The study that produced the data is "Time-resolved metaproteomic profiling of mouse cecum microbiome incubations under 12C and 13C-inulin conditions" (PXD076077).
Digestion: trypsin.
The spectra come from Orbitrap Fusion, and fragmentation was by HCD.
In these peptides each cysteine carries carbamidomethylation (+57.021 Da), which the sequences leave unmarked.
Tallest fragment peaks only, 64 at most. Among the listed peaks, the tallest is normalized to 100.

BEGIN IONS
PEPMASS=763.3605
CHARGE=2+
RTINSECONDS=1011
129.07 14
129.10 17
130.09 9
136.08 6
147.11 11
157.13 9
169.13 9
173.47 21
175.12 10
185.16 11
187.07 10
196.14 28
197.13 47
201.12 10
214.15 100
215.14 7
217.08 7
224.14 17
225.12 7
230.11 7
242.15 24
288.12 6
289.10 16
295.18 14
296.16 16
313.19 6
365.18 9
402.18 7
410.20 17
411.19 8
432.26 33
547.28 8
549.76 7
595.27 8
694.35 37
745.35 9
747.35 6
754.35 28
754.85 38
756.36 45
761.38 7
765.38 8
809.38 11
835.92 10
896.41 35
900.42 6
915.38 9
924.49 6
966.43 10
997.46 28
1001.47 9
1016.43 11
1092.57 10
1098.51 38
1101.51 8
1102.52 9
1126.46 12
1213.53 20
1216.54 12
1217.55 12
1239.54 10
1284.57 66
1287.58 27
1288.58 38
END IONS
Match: QIADTTSDFDREK
Estimated probability: 99%
Modified residues: none | Elemental formula: C63H100N18O26 | Calculated mass: 1524.7056 Da | Explained intensity: 56% | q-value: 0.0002 | Residues whose order the peaks leave open: Q1-I2, R11-E12
Interpreted peaks: y1 147.11, y3 432.26, y4 547.28, y5 694.35, y6 809.38, y7 896.41, y8 997.46, y9 1098.51, y9++ 549.76, y10 1213.53, y11 1284.57, b2 242.15, b3 313.19, y1-H2O 129.10, y1-NH3 130.09, b2-H2O 224.14, b2-NH3 225.12, b3-H2O 295.18, b3-NH3 296.16, b4-H2O 410.20, b4-NH3 411.19, a2 214.15, precursor-H2O++ 754.35, precursor-NH3++ 754.85, int AD 187.07, int DT 217.08, int ADT 288.12